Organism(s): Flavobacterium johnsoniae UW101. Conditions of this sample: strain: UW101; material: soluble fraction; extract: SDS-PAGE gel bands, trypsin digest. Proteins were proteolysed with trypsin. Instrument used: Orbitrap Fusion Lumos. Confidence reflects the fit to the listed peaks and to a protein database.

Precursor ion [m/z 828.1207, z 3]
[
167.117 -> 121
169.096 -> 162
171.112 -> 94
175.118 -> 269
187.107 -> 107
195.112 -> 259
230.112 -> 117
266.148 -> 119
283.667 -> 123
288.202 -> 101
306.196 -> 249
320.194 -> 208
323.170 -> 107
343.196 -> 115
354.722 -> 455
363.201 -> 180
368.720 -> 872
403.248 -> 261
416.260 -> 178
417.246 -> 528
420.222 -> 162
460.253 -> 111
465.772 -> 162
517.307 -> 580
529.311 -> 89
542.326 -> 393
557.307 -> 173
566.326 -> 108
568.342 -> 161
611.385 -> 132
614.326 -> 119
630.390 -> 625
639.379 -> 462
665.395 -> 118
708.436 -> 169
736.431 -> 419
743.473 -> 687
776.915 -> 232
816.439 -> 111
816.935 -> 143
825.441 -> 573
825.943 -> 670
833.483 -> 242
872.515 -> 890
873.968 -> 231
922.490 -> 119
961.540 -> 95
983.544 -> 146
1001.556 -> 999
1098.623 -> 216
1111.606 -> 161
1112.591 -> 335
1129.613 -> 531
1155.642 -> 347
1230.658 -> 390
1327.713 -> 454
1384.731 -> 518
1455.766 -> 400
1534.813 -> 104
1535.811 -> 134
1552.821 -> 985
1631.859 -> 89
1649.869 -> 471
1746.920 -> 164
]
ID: KKDVAPPPPPAGPTQEELLTQIR
Reliability: very strong, 99%
Modified residues: none
Precursor mass error: -7.6 ppm
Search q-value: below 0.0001
From protein: Large-conductance mechanosensitive channel (mscL, A5FKC3)
Neutral mass: 2481.340 Da
Order taken from the database: K1-A5
Assigned peaks: [(175.118, "y1"), (288.202, "y2"), (416.260, "y3"), (517.307, "y4"), (630.390, "y5"), (743.473, "y6"), (872.515, "y7"), (1001.556, "y8"), (1129.613, "y9"), (1230.658, "y10"), (1327.713, "y11"), (1384.731, "y12"), (1455.766, "y13"), (1552.821, "y14"), (776.915, "y14^2"), (1649.869, "y15"), (825.441, "y15^2"), (1746.920, "y16"), (873.968, "y16^2"), (922.490, "y17^2"), (542.326, "b5"), (639.379, "b6"), (320.194, "b6^2"), (736.431, "b7"), (368.720, "b7^2"), (833.483, "b8"), (417.246, "b8^2"), (465.772, "b9^2"), (1098.623, "b11"), (1155.642, "b12"), (1111.606, "y9-18"), (1112.591, "y9-17"), (1534.813, "y14-18"), (1535.811, "y14-17"), (1631.859, "y15-18"), (816.439, "y15-18^2"), (816.935, "y15-17^2"), (611.385, "a6"), (708.436, "a7"), (167.117, "PP-28 internal"), (169.096, "AP internal"), (171.112, "VA internal"), (195.112, "PP internal"), (230.112, "TQ internal"), (266.148, "APP internal"), (323.170, "PPAG internal"), (343.196, "KDV internal"), (363.201, "APPP internal"), (420.222, "PPPAG internal"), (460.253, "PPPPA internal"), (557.307, "PPPPPA internal"), (825.943, "y15^2 isotope")]